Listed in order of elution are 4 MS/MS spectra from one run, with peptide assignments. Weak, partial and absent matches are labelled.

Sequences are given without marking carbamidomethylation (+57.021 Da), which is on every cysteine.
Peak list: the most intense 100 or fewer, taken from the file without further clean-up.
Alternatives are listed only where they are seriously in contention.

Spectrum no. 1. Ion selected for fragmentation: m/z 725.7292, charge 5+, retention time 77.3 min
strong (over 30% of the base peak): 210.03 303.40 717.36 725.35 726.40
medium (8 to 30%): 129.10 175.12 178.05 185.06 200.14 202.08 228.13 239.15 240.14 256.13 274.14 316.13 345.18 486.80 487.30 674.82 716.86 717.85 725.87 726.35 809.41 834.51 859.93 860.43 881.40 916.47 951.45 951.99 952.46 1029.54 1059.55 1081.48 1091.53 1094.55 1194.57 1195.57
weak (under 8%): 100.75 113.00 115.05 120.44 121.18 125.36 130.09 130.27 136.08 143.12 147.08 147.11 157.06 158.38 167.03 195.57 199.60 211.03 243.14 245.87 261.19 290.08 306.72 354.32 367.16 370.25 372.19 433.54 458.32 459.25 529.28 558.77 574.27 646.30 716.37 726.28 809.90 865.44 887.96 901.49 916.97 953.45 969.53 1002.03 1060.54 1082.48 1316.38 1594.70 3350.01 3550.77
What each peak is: 175.12 y1 | 459.25 y3 | 574.27 y4 | 865.44 y6 | 1091.53 y8 | 202.08 b2 | 316.13 b3 | 953.45 y16-NH3^2 | 185.06 b2-NH3 | 136.08 imm. Y
Best candidate: SNNLECVTVCHM[+15.9949]HTEGPGEYAKPEYKDHFR picked at isotope +3 - 50%; SNNLECVTVCHMHTEGP[+15.9949]GEYAKPEYKDHFR picked at isotope +3 - 5%
The peaks do not settle the modification site.
Precursor neutral mass: 3623.610 Da (M+3 peak)

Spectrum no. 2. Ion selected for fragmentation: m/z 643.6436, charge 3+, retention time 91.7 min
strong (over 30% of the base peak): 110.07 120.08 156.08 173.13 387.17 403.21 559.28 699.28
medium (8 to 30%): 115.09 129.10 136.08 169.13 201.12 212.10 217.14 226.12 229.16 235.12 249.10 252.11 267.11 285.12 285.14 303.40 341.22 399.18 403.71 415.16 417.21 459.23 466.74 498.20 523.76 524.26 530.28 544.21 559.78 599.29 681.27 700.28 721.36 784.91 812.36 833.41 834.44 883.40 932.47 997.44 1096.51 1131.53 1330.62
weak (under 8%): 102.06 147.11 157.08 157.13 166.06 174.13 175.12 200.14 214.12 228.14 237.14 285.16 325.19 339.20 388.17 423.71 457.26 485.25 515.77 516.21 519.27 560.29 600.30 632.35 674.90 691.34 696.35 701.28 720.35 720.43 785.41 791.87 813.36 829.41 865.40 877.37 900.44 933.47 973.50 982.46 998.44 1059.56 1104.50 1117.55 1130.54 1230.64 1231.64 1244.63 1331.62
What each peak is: 156.08 y1 | 285.12 y2 | 699.28 y6 | 812.36 y7 | 883.40 y8 | 997.44 y9 | 1096.51 y10 | 1330.62 y12 | 201.12 b2 | 485.25 b4 | 599.29 b5 | 696.35 b6 | 833.41 b7 | 417.21 b7^2 | 932.47 b8 | 466.74 b8^2 | 523.76 b9^2 | 1117.55 b10 | 559.28 b10^2 | 1230.64 b11 | 267.11 y2-H2O | 681.27 y6-H2O | 865.40 y8-H2O | 173.13 a2 | 457.26 a4 | 212.10 NP internal | 214.12 VN internal | 235.12 PH internal | 237.14 HV internal | 252.11 HN internal | 285.14 FH internal | 285.16 VNA internal | 399.18 FHN internal | 415.16 PD[-18.0106]GY internal | 519.27 PHVNA internal | 544.21 PD[-18.0106]GYE internal | 632.35 PHVNAL internal | 102.06 imm. E | 110.07 imm. H | 120.08 imm. F | 136.08 imm. Y | 157.08 y1 iso1 | 174.13 a2 iso1 | 524.26 b9^2 iso1 | 559.78 b10^2 iso1 | 560.29 b10^2 iso2 | 600.30 b5 iso1 | 700.28 y6 iso1 | 701.28 y6 iso2 | 813.36 y7 iso1 | 933.47 b8 iso1 | 998.44 y9 iso1 | 1231.64 b11 iso1 | 1331.62 y12 iso1
Best candidate: SLFHNPHVNALPD[-18.0106]GYEH - 75%; SLFHNPHVNALPDGYE[-18.0106]H - 10%
The peaks do not settle the modification site.
Taxon: Drosophila melanogaster | Precursor neutral mass: 1927.909 Da

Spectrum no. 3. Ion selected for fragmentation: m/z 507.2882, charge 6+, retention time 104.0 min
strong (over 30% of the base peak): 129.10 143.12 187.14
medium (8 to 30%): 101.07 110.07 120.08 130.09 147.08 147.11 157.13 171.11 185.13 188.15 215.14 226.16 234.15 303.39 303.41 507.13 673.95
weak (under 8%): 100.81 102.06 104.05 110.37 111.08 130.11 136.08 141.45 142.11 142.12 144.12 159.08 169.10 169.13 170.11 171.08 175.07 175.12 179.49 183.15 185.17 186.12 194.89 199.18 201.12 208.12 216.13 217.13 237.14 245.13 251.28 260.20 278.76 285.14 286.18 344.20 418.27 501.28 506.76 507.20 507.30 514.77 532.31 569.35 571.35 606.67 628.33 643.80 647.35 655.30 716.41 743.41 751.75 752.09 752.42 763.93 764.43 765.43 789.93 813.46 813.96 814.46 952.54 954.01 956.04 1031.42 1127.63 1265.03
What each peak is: 147.11 y1 | 234.15 y2 | 418.27 y4 | 532.31 y5 | 763.93 y13^2 | 813.46 y14^2 | 751.75 y19^3 | 215.14 b2 | 286.18 b3 | 129.10 y1-H2O | 130.09 y1-NH3 | 216.13 y2-H2O | 201.12 y4-NH3^2 | 187.14 a2 | 344.20 PFV internal | 569.35 PKPFV internal | 628.33 PFVFH internal | 716.41 PKPFVF internal | 102.06 imm. E | 110.07 imm. H | 120.08 imm. F | 111.08 imm. H iso1 | 130.11 y1-H2O iso1 | 188.15 a2 iso1 | 752.09 y19^3 iso1 | 752.42 y19^3 iso2 | 764.43 y13^2 iso1 | 813.96 y14^2 iso1 | 814.46 y14^2 iso2
Best candidate: TLAVSSPKPFVFHVELHRPSKFNAISK picked at isotope +2 - 90%
Bond coverage: 9 of 26 | Taxon: Drosophila melanogaster | Precursor neutral mass: 3037.686 Da (M+2 peak)

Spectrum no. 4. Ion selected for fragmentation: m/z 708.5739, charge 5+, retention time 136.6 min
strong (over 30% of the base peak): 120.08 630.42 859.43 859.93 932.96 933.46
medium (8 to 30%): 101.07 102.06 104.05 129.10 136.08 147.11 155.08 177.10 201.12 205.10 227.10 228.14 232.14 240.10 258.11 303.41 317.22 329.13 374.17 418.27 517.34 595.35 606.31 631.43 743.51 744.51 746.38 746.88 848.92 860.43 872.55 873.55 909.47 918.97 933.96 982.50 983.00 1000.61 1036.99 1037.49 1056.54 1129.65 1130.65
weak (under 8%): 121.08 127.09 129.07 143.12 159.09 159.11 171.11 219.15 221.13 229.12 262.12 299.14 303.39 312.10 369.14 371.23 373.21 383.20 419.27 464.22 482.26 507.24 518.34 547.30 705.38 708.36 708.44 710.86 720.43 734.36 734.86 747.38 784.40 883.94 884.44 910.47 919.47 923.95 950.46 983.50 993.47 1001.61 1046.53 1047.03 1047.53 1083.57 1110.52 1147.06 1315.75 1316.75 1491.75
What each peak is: 147.11 y1 | 317.22 y3 | 159.11 y3^2 | 418.27 y4 | 517.34 y5 | 630.42 y6 | 743.51 y7 | 872.55 y8 | 1000.61 y9 | 1129.65 y10 | 1315.75 y12 | 155.08 b2 | 383.20 b4 | 1083.57 b11 | 710.86 b14^2 | 1491.75 b15 | 746.38 b15^2 | 859.43 b17^2 | 932.96 b18^2 | 982.50 b19^2 | 1046.53 b20^2 | 129.10 y1-H2O | 201.12 y4-NH3^2 | 923.95 b18-H2O^2 | 127.09 a2 | 143.12 GI-CO internal | 171.11 GI internal | 227.10 PE internal | 228.14 VQ internal | 229.12 ID internal | 240.10 EQ-H2O internal | 258.11 EQ internal | 371.23 LVTG internal | 374.17 PEF internal | 101.07 imm. Q | 102.06 imm. E | 104.05 imm. M | 120.08 imm. F | 121.08 imm. F iso1 | 419.27 y4 iso1 | 518.34 y5 iso1 | 631.43 y6 iso1 | 744.51 y7 iso1 | 746.88 b15^2 iso1 | 747.38 b15^2 iso2 | 859.93 b17^2 iso1 | 860.43 b17^2 iso2 | 873.55 y8 iso1 | 933.46 b18^2 iso1 | 933.96 b18^2 iso2 | 983.00 b19^2 iso1 | 983.50 b19^2 iso2 | 1001.61 y9 iso1 | 1047.03 b20^2 iso1 | 1047.53 b20^2 iso2 | 1130.65 y10 iso1 | 1316.75 y12 iso1
Best candidate: GPIDTDKTAAIHAEAPEFVQMSVEQEILVTGIK picked at isotope +1 - 99%
Bond coverage: 19 of 32 | Taxon: Drosophila melanogaster | Precursor neutral mass: 3537.833 Da (M+1 peak)

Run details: Sample origin: Drosophila melanogaster. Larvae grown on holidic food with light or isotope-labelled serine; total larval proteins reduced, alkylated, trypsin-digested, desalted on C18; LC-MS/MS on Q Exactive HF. Proteins were cut into peptides with trypsin. These are HCD spectra.